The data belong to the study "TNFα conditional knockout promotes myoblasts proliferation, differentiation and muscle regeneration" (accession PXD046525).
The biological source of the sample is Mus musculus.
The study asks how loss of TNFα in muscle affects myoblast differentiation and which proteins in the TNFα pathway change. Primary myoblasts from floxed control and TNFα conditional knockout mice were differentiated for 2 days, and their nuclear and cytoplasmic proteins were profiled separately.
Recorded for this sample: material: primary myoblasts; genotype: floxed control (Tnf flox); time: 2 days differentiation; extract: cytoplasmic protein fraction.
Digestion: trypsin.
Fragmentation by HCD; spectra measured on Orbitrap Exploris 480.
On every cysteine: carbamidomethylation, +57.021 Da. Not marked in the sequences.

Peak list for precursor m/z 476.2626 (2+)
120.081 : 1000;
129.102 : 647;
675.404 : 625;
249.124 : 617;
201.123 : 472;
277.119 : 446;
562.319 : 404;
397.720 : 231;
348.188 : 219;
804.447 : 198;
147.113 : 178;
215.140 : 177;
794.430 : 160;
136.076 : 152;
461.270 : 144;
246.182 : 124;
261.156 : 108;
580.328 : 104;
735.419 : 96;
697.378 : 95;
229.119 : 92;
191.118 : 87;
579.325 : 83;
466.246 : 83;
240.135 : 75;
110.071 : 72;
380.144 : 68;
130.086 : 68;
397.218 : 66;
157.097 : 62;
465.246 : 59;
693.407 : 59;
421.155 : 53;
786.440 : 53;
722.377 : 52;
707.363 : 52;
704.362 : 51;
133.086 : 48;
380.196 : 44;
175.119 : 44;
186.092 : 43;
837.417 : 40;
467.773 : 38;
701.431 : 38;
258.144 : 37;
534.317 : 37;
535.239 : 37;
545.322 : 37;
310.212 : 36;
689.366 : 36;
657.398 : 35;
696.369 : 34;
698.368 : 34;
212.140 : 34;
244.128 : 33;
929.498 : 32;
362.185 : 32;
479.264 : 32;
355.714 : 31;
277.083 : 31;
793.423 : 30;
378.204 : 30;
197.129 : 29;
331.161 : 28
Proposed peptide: FEITLSNK [high, 99%]
Mods: none | Theoretical neutral mass: 950.5073 Da | Mass error: +3.5 ppm | Intensity explained: 66% | Bonds covered: 7 of 7 | Protein match: Ras GTPase-activating protein 1 (Rasa1, E9PYG6) | Protein positions: 645-652 | Protein's organism: Mus musculus | Measured neutral mass: 950.511 Da
Matched peaks:
120.081 : 1000 (imm. F);
129.102 : 647 (y1-H2O);
675.404 : 625 (y6);
249.124 : 617 (a2);
201.123 : 472 (int. LS);
277.119 : 446 (b2);
562.319 : 404 (y5);
397.720 : 231 (?);
348.188 : 219 (y3);
804.447 : 198 (y7);
147.113 : 178 (y1);
215.140 : 177 (int. IT);
794.430 : 160 (?);
136.076 : 152 (?);
461.270 : 144 (y4);
246.182 : 124 (?);
261.156 : 108 (y2);
580.328 : 104 (?);
735.419 : 96 (?);
697.378 : 95 (?);
229.119 : 92 (?);
191.118 : 87 (?);
579.325 : 83 (?);
466.246 : 83 (?);
240.135 : 75 (?);
110.071 : 72 (?);
380.144 : 68 (?);
130.086 : 68 (y1-NH3);
397.218 : 66 (?);
157.097 : 62 (?);
465.246 : 59 (?);
693.407 : 59 (?);
421.155 : 53 (?);
786.440 : 53 (y7-H2O);
722.377 : 52 (?);
707.363 : 52 (?);
704.362 : 51 (?);
133.086 : 48 (?);
380.196 : 44 (?);
175.119 : 44 (?);
186.092 : 43 (?);
837.417 : 40 (?);
467.773 : 38 (?);
701.431 : 38 (?);
258.144 : 37 (?);
534.317 : 37 (?);
535.239 : 37 (?);
545.322 : 37 (?);
310.212 : 36 (?);
689.366 : 36 (?);
657.398 : 35 (y6-H2O);
696.369 : 34 (?);
698.368 : 34 (?);
212.140 : 34 (?);
244.128 : 33 (y2-NH3);
929.498 : 32 (?);
362.185 : 32 (?);
479.264 : 32 (?);
355.714 : 31 (?);
277.083 : 31 (?);
793.423 : 30 (?);
378.204 : 30 (?);
197.129 : 29 (int. IT-H2O);
331.161 : 28 (y3-NH3)